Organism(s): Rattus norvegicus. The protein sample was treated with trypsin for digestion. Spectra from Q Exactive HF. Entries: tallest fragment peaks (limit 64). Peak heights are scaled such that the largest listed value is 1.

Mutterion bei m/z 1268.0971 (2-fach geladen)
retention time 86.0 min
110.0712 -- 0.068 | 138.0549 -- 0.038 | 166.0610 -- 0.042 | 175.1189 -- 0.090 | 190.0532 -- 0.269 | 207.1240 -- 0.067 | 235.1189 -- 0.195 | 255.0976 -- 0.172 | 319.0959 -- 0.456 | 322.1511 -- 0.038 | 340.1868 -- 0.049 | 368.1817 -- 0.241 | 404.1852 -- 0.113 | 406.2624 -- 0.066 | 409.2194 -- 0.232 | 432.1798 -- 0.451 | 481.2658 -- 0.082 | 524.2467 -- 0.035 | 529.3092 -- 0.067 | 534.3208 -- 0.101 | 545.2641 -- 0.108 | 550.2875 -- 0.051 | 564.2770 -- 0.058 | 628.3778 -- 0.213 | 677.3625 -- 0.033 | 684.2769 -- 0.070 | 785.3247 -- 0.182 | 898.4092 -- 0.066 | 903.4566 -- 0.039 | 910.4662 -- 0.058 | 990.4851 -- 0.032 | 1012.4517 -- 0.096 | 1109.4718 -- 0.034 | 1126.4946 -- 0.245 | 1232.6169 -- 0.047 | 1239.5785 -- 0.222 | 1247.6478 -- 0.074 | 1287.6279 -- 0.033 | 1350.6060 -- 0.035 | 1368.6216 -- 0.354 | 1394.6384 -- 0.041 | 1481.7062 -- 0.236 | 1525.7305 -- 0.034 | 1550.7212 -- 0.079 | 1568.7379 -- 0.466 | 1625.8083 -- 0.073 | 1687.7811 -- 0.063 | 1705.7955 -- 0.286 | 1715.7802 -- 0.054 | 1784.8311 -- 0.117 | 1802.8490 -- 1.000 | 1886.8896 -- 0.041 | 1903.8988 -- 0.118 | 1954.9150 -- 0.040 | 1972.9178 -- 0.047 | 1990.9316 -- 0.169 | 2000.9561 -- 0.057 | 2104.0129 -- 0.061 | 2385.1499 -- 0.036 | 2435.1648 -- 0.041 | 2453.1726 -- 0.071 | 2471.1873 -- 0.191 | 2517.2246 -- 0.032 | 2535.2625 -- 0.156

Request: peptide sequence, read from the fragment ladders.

The neutral mass is 2534.180 Da for the 2+ precursor at m/z 1268.0971.

Reading the y ions from the C-terminus, with water plus a proton (19.018) as the start:
y1 175.1189: +156.1011 = R
y3 409.2194: +234.1005 = perhaps A + Y, or F + S, or H + P (order unknown)
y4 524.2467: +115.0273 = D
y5 684.2769: +160.0302 = C(+57.02)
y6 785.3247: +101.0478 = T
y7 898.4092: +113.0845 = L/I
y8 1012.4517: +114.0425 = N
y9 1126.4946: +114.0429 = N
y10 1239.5785: +113.0839 = L/I
y11 1368.6216: +129.0431 = E
y12 1481.7062: +113.0846 = L/I
y13 1568.7379: +87.0317 = S
y14 1705.7955: +137.0576 = H
y15 1802.8490: +97.0535 = P
y16 1903.8988: +101.0498 = T
y17 1990.9316: +87.0328 = S
y18 2104.0129: +113.0813 = L/I
Intact peptide (MH+) less the final y ion: 431.17 = a gap, left open

Series: b; read from: N-terminus; start: a proton (1.007):
b1 190.0532: +189.0459 = M(+15.99) with the terminal +42.01
b2 319.0959: +129.0427 = E
b3 432.1798: +113.0839 = L/I
b4 545.2641: +113.0843 = L/I

Together the steps give [Acetyl]-M[Oxidation]ELLSTPHSLELNNLTC[Carbamidomethyl]D{234.1005}R, with each open stretch written as its mass. L stands for leucine or isoleucine, which have the same mass.

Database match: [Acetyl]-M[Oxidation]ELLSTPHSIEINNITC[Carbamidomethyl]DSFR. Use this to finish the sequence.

234.1005 Da is SF, whose residues add up to 234.100.
Whole peptide: calculated 2534.178 Da, measured 2534.180.

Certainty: near certain
Interpreted peaks: 175.1189: y1 +R, 409.2194: y3 +SF, 524.2467: y4 +D, 684.2769: y5 +C[Carbamidomethyl], 785.3247: y6 +T, 898.4092: y7 +I, 1012.4517: y8 +N, 1126.4946: y9 +N, 1239.5785: y10 +I, 1368.6216: y11 +E, 1481.7062: y12 +I, 1568.7379: y13 +S, 1705.7955: y14 +H, 1802.8490: y15 +P, 1903.8988: y16 +T, 1990.9316: y17 +S, 2104.0129: y18 +L, 190.0532: b1 +[Acetyl]-M[Oxidation], 319.0959: b2 +E, 432.1798: b3 +L, 545.2641: b4 +L, 1109.4718: y9-17, 1350.6060: y11-18, 1550.7212: y13-18, 1687.7811: y14-18, 1784.8311: y15-18, 1972.9178: y17-18, 255.0976: b2-64, 368.1817: b3-64, 481.2658: b4-64, 903.4566: b8-64, 990.4851: b9-64, 1232.6169: b11-64, 404.1852: a3, 207.1240: internal PH-28, 235.1189: internal PH, 322.1511: internal PHS, 564.2770: internal PHSIE, 677.3625: internal PHSIEI, 110.0712: imm H